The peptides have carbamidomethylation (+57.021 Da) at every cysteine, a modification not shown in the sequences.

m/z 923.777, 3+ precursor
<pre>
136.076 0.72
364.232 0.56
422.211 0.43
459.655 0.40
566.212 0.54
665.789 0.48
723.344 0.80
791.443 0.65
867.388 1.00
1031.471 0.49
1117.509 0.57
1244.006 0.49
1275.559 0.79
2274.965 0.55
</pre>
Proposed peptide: LHLIANEPGTYDGISASYSGPGFSGMK, 0.90
Cleavages seen: 7 of 26
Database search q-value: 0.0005
Source protein: Cytochrome bo(3) ubiquinol oxidase subunit 2 (cyoA, P0ABJ1)
Protein's organism: Escherichia coli
Precursor neutral mass: 2768.309 Da
Order not fixed by the main ion series: L1-L3, I4-E7, P8-I14, S15-A16, S17-Y18, S19-G20, P21-F23, S24-K27
Identified fragments: 422.21 (y4+) | 723.34 (y7+) | 867.39 (y9+) | 1117.51 (y11+) | 1275.56 (y13+) | 364.23 (b3+) | 791.44 (b7+) | 2274.97 (y23-H2O+) | 136.08 (Y immonium)

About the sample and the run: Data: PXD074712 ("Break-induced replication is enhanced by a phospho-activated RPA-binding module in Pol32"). Organisms in this study: Escherichia coli and Saccharomyces cerevisiae. Conditions of this sample: material: recombinant Trx-Pol32 RBM (aa 248-264) fusion protein expressed in E. coli; treatment: in vitro kinase reaction with TAP-tagged Cka2. Peptides were produced with trypsin as the protease. MS instrument: Orbitrap Exploris 480 | fragmentation: HCD.